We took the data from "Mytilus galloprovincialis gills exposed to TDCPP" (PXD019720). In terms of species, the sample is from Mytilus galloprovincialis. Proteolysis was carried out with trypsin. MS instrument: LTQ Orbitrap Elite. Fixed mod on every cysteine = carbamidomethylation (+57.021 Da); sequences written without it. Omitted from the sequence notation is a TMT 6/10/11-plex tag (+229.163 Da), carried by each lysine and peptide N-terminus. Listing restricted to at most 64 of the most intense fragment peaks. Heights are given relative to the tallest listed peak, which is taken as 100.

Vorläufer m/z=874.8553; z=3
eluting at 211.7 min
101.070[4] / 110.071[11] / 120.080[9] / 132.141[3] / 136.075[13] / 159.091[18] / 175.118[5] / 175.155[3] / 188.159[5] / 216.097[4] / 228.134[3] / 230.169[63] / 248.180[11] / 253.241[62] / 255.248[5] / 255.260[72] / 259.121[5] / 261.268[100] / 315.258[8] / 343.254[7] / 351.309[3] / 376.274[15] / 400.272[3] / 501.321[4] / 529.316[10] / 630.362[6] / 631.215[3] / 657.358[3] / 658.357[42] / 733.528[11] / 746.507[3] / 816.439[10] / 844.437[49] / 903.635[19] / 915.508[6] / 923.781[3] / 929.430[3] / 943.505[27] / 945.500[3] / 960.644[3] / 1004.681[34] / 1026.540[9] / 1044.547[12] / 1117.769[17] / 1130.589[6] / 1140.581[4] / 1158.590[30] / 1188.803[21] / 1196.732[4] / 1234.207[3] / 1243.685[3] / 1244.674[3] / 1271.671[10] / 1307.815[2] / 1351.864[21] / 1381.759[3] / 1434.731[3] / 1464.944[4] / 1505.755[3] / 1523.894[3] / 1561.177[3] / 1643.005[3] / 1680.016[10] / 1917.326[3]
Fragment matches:
230.17 whole tag
844.44 b5
658.36 b4
1004.68 y5
1158.59 b8
943.51 b6
1188.80 y7
1351.86 y8
903.64 y4
159.09 Imm-W
1117.77 y6
376.27 y1
136.08 Imm-Y
1044.55 b7
733.53 y2
1271.67 b9
816.44 a5
529.32 b3
1680.02 y11
1026.54 b7-H2O
315.26 a1
343.25 b1
630.36 a4
915.51 a6
501.32 a3
1464.94 y9
1140.58 b8-H2O
216.10 internal TN
400.27 b2
1505.76 b11
228.13 internal NL
1243.69 a9
1434.73 b10
Rank 1: IGEEWVTNLYALTGLKK
P(correct): 99%
PTMs: only the fixed ones | Chemical formula: C114[13C]12H203N24[15N]3O32 | Monoisotopic mass: 2621.5401 Da | Intensity explained: 59% | Bonds covered: 15 of 16 | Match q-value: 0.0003 | Source protein: Alpha-1,4 glucan phosphorylase (MGAL_10B047227, A0A8B6CW94) | Observed mass: 2621.544 Da